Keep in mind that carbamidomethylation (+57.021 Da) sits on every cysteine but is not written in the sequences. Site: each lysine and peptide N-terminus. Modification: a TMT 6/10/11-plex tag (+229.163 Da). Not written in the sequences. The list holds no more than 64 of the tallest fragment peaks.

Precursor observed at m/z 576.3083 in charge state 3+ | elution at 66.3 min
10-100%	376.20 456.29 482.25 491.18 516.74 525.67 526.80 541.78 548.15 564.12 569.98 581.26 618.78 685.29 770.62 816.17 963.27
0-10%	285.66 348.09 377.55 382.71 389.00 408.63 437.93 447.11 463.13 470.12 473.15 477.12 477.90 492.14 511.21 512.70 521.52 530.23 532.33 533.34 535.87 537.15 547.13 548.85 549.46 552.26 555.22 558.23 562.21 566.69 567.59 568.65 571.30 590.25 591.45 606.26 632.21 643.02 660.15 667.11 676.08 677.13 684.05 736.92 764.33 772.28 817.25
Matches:
* AIDGVMFSEGDK	very high
PTMs: only the fixed ones
Molecular formula: C70[13C]8H125N15[15N]2O24S
Calculated monoisotopic mass: 1725.9013 Da
Protein: Neural cell adhesion molecule 2 (Ncam2, O35136)
Residues: 337-348
Taxon: Mus musculus
Precursor neutral mass: 1725.903 Da
Peak identities: 376.20 -> y1, 456.29 -> y6++, 482.25 -> b7++, 491.18 -> y2, 492.14 -> y2 iso1, 511.21 -> b3-H2O, 516.74 -> b8-H2O++, 525.67 -> b8++, 530.23 -> y3-H2O, 548.15 -> y3, 562.21 -> y8-H2O++, 569.98 -> parent-H2O+++, 571.30 -> y8++, 581.26 -> b9-H2O++, 590.25 -> b9++, 618.78 -> b10++, 676.08 -> b11++, 685.29 -> b5, 764.33 -> y5, 816.17 -> b6, 817.25 -> b6 iso1, 963.27 -> b7

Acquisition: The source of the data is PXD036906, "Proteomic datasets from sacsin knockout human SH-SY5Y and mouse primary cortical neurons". Origin (species): Mus musculus. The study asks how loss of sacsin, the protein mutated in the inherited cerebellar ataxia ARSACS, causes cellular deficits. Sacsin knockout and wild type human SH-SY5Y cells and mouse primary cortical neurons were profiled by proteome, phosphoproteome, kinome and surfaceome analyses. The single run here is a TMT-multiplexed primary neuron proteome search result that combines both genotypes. Enzyme: trypsin. Fragmentation was done with CID. Fragments were measured at unit resolution, so match them within 0.5 m/z.